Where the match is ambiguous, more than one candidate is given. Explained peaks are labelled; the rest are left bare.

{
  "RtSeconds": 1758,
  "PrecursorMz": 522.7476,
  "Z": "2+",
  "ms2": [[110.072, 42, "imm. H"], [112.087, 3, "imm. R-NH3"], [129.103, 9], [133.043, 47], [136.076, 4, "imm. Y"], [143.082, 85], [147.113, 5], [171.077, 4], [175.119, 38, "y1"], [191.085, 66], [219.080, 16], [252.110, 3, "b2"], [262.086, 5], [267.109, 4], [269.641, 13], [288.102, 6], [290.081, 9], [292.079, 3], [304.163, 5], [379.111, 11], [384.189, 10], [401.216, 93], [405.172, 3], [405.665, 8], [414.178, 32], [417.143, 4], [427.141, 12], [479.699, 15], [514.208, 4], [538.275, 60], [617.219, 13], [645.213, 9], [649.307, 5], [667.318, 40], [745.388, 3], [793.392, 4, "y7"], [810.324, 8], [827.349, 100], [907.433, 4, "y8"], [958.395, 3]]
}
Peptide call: HNSPGDYVR, 0.90
Molecular formula: C44H65N15O15
Calculated mass: 1043.4785 Da
Error: +2.1 ppm
Intensity explained: 12%
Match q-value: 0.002
Order taken from the database: S3-V8

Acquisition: Origin (species): Bombyx mori. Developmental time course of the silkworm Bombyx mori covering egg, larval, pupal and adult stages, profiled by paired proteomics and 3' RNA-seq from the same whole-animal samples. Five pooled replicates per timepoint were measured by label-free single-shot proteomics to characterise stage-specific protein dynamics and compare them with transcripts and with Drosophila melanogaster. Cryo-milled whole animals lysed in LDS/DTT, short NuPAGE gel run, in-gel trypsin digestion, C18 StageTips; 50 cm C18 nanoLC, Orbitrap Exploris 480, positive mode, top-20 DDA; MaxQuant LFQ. Sample conditions: material: whole animal; time: pupa, day 3 post-pupation; stage: pupa. Digest: trypsin. Which instrument and fragmentation? Orbitrap Exploris 480 and HCD.